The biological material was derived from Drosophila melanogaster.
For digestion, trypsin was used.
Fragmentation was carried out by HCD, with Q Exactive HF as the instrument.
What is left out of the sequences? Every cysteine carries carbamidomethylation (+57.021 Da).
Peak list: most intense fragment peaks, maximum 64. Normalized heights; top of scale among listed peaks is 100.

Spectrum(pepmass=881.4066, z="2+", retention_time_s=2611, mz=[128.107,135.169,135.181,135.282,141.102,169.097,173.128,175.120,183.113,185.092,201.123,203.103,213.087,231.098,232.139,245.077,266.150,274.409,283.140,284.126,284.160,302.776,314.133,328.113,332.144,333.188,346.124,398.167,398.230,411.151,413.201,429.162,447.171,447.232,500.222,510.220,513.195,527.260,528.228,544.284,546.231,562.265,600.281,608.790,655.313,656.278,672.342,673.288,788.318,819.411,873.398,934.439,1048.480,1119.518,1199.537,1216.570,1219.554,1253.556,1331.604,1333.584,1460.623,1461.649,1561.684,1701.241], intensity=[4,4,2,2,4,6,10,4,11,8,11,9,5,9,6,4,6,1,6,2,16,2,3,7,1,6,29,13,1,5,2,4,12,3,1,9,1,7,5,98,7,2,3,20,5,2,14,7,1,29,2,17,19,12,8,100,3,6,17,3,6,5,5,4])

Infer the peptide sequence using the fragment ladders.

The precursor ion (m/z 881.4066, charge 2+) has a neutral mass of 1760.799 Da.

y-ion series, C-terminus onward, starting at 19.018 (water plus a proton):
y1 175.120: +156.102 = R
y2 232.139: +57.019 = G
y3 333.188: +101.049 = T
y4 447.232: +114.044 = N
y5 544.284: +97.052 = P
y6 672.342: +128.058 = Q
y7 819.411: +147.069 = F
y8 934.439: +115.028 = D
y9 1048.480: +114.041 = N
y10 1119.518: +71.038 = A
y11 1216.570: +97.052 = P
y12 1331.604: +115.034 = D
y14 1561.684: +230.080 = maybe E + T; order not shown
Beyond the last y ion, up to the whole peptide (MH+): 200.12 = maybe L/I + S, or T + V; order not shown

These singly charged ions give only part of the sequence: (200.12 Da)(230.080 Da)DPANDFQPNTGR.

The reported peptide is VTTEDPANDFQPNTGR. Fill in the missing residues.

200.12 Da is VT, whose residues add up to 200.116.
230.080 Da is TE, whose residues add up to 230.090.
Whole peptide: calculated 1760.797 Da, measured 1760.799.

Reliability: high, 99%
Identified fragments: [(141.102, "int(PA-CO)"), (169.097, "int(PA)"), (173.128, "a2"), (175.120, "y1"), (183.113, "b2-H2O"), (185.092, "int(DP-CO)"), (201.123, "b2"), (203.103, "int(TT)"), (213.087, "int(DP)"), (231.098, "int(TE)"), (232.139, "y2"), (245.077, "int(ED)"), (283.140, "int(PAN)"), (284.126, "int(DPA)"), (284.160, "b3-H2O"), (314.133, "int(TTE-H2O)"), (328.113, "int(TED-H2O)"), (332.144, "int(TTE)"), (333.188, "y3"), (346.124, "int(TED)"), (398.167, "int(DPAN)"), (413.201, "b4-H2O"), (447.171, "int(TTED)"), (447.232, "y4"), (527.260, "y5-NH3"), (528.228, "b5-H2O"), (544.284, "y5"), (600.281, "y11-NH3^2+"), (608.790, "y11^2+"), (655.313, "y6-NH3"), (672.342, "y6"), (819.411, "y7"), (934.439, "y8"), (1048.480, "y9"), (1119.518, "y10"), (1199.537, "y11-NH3"), (1216.570, "y11"), (1331.604, "y12"), (1561.684, "y14")]